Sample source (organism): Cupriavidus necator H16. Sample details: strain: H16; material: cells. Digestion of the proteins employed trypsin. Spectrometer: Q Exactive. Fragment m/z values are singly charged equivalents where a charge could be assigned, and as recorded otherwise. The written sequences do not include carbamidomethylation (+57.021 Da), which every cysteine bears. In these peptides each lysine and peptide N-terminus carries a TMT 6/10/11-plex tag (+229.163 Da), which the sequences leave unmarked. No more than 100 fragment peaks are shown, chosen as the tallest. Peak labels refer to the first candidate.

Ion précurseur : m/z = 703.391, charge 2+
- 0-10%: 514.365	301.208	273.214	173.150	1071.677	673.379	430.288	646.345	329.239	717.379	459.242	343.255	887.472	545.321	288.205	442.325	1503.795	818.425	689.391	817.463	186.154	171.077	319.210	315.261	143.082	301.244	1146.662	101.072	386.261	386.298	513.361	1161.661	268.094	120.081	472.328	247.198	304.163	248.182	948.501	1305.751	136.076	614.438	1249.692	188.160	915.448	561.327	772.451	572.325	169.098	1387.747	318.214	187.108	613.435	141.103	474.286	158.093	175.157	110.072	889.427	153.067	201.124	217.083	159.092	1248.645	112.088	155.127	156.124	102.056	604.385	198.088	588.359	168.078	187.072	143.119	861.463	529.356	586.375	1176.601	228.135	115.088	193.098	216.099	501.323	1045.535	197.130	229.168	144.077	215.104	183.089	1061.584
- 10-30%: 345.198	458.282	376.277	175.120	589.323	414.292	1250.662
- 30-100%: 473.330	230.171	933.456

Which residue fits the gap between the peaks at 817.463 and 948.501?
A gap of 131.038 fits methionine (M), residue mass 131.040.

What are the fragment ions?
y1 376.277 | y2 473.330 | y3 588.359 | y6 817.463 | y7 948.501 | y8 1061.584 | b1 345.198 | b2 458.282 | b3 589.323 | b4 646.345 | b5 717.379 | b6 818.425 | b7 933.456 | b7-18 915.448 | a2 430.288 | a3 561.327 | a5 689.391 | internal TD 217.083 | tag ion 230.171

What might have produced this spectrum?
DLMGATDPK
Certainty: very high, 99%

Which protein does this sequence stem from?
Nucleoside diphosphate kinase (ndk, Q0K958), residues 88 to 96.